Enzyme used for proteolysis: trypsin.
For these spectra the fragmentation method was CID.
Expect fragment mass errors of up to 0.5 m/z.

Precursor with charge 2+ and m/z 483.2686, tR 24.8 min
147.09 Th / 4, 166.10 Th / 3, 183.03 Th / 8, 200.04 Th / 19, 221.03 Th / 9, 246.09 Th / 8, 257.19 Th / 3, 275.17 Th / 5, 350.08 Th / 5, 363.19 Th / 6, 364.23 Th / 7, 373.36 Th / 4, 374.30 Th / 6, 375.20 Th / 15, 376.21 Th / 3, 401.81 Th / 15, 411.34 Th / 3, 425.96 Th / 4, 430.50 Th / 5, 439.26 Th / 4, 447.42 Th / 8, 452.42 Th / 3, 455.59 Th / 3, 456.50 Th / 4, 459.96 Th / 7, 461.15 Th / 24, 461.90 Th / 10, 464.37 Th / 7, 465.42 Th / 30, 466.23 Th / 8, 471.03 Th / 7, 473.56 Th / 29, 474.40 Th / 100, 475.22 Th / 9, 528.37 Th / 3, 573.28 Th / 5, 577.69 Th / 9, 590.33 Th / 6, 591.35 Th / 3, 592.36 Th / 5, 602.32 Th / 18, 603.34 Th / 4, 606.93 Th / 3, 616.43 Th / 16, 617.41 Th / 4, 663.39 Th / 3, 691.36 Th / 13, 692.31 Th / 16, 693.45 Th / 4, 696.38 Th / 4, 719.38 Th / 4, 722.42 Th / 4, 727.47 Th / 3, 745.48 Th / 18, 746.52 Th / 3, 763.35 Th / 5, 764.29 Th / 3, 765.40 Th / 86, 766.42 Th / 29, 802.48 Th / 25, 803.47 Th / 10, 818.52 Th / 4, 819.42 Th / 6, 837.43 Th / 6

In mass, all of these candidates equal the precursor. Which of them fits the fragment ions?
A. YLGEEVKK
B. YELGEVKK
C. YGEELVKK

Chosen: C (YGEELVKK). Number of matched b and y ions: 8 for A, 8 for B and 13 for C.

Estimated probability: 0.95
Peaks accounted for: 147.09 [y1], 221.03 [b2], 257.19 [y2-H2O], 275.17 [y2], 350.08 [b3], 374.30 [y3], 401.81 [y7 2+], 461.15 [b4-H2O], 474.40 [parent-H2O 2+], 592.36 [b5], 616.43 [y5], 617.41 [y5 M+1], 663.39 [a6], 691.36 [b6], 727.47 [y6-H2O], 745.48 [y6], 746.52 [y6 M+1], 802.48 [y7], 803.47 [y7 M+1], 819.42 [b7]